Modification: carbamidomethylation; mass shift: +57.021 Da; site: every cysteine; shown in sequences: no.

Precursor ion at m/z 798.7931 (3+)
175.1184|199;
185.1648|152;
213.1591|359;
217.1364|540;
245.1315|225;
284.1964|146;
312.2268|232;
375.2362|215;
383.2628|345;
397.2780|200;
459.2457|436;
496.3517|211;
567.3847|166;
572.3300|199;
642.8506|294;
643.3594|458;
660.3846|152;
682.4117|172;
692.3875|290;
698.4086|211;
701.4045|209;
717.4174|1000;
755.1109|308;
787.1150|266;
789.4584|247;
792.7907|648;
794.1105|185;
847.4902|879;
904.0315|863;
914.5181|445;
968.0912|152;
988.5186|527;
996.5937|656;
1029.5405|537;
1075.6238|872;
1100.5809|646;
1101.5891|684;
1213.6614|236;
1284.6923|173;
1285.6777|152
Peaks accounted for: {"y1": 175.1184, "y16++": 847.4902, "y17++": 904.0315, "y19++": 996.5937, "y20+++": 698.4086, "y21++": 1075.6238, "y21+++": 717.4174, "y22+++": 755.1109, "b2": 245.1315, "b7": 701.4045, "a2": 217.1364, "precursor-H2O+++": 792.7907, "int(LVA)": 284.1964, "int(ALLV)": 397.2780}
Peptide call: MLGTGKLGFSFVRITALLVAGSR, strong
Chemical formula: C109H184N30O28S
Precursor mass error: -1.8 ppm
Intensity explained: 47%
Backbone bonds with an ion: 7 of 22
Protein: C-Jun-amino-terminal kinase-interacting protein 3 (MAPK8IP3, Q9UPT6)
Position in protein: 1134-1156
Organism: Homo sapiens
Neutral mass: 2393.357 Da
Residues whose order the peaks leave open: G5-K6, G8-S22
Another precursor seems to contribute: VLVALADGTLAIFHR/2 at m/z 798.46, with b2 213.1591, b3 312.2268, b4 383.2628, y3 459.2457, b5 496.3517, b6 567.3847, y4 572.3300, b7 682.4117, y8 914.5181, y9 1029.5405, y10 1100.5809, y11 1213.6614

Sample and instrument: The sample derives from Homo sapiens. The digest was prepared with trypsin. Acquired with HCD fragmentation.